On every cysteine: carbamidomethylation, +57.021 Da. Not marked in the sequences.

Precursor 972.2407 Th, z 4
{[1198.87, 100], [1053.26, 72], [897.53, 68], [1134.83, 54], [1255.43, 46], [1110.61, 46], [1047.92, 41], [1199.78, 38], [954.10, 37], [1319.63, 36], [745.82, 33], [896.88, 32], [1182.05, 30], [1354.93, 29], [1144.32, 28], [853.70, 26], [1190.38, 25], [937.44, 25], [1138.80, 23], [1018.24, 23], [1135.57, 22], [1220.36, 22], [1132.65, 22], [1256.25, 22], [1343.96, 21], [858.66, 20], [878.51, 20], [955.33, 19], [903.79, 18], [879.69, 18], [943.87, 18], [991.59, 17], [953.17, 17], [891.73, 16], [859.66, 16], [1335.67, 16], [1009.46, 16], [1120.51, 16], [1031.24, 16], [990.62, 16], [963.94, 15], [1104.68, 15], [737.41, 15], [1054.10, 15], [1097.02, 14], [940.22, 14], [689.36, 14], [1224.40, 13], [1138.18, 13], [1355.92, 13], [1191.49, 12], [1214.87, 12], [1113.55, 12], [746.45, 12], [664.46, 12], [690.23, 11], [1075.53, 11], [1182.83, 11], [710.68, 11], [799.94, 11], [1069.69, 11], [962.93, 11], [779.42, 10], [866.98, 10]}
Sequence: VHEEEIAELQAQIQYAQISVEM(ox)DVSSKPDLSAALK - 0.90
Modifications: oxidation on M22
Mass error: -0.4 ppm
Backbone bonds with an ion: 9 of 34
Neutral mass: 3884.934 Da
Interpreted peaks:
1198.87,y22(2+)
1053.26,y20(2+)
1134.83,y21(2+)
1255.43,y23(2+)
1047.92,b18(2+)
1319.63,y24(2+)
745.82,b13(2+)
896.88,y17(2+)
1354.93,y25(2+)
937.44,b8
891.73,b15(2+)
737.41,b6
689.36,b12(2+)

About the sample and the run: The specimen is from Mus musculus. Sample conditions: material: brain HA immunoprecipitate, HA-MOP gel band; genotype: HA-MOP knock-in (HA-tagged Oprm1); treatment: fentanyl; dose: 300 µg/kg i.p; time: 15 min; extract: anti-HA immunoprecipitation, in-gel tryptic digest. Digestion protease: trypsin. Which instrument and fragmentation? LTQ Orbitrap Velos and CID. Fragment m/z values are accurate only to about 0.5.